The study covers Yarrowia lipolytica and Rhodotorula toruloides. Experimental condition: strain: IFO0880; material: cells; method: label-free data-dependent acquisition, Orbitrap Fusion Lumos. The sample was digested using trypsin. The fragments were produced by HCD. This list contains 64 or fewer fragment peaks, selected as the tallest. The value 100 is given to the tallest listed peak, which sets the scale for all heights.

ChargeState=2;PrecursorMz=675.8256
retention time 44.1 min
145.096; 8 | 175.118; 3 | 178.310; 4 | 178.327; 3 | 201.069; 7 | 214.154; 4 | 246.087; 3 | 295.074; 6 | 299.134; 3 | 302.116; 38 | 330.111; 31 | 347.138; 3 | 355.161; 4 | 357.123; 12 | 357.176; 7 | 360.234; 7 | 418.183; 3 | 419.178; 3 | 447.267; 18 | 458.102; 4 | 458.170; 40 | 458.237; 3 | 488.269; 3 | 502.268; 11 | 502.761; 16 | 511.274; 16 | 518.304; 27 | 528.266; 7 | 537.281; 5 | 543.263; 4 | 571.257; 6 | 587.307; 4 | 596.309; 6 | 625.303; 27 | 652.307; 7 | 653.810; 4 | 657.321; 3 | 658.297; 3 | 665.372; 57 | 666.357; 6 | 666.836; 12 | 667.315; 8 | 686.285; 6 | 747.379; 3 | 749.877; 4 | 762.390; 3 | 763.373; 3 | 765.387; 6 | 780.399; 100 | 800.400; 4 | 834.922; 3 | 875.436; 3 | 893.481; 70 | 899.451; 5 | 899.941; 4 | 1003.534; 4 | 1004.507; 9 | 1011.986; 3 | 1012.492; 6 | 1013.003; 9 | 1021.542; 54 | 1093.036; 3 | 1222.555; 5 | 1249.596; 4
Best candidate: TC[Nethylmaleimide]QIDFASGRK
Match probability: 99%
Not ruled out: n/a
Elemental formula: C57H91N17O19S
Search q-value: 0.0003
From protein: 28 kDa ribonucleo protein (FGENESH: predicted gene_5.186, A0A0K3CE30)
Position in protein: 257-267
Precursor neutral mass: 1349.637 Da
Residues whose order the peaks leave open: G9-K11
Fragment matches: a(2) = 302.116 | b(2) = 330.111 | internal-C[Nethylmaleimide]Q = 357.123 | internal-QID = 357.176 | y(3) = 360.234 | y(4) = 447.267 | b(3) = 458.170 | y(9)-H2O++ = 502.268 | y(9)-NH3++ = 502.761 | y(9)++ = 511.274 | y(5) = 518.304 | b(4) = 571.257 | y(10)++ = 625.303 | y(6) = 665.372 | precursor-NH3++ = 667.315 | b(5) = 686.285 | y(7)-H2O = 762.390 | y(7)-NH3 = 763.373 | y(7) = 780.399 | y(8) = 893.481 | y(9)-H2O = 1003.534 | y(9)-NH3 = 1004.507 | y(9) = 1021.542 | y(10) = 1249.596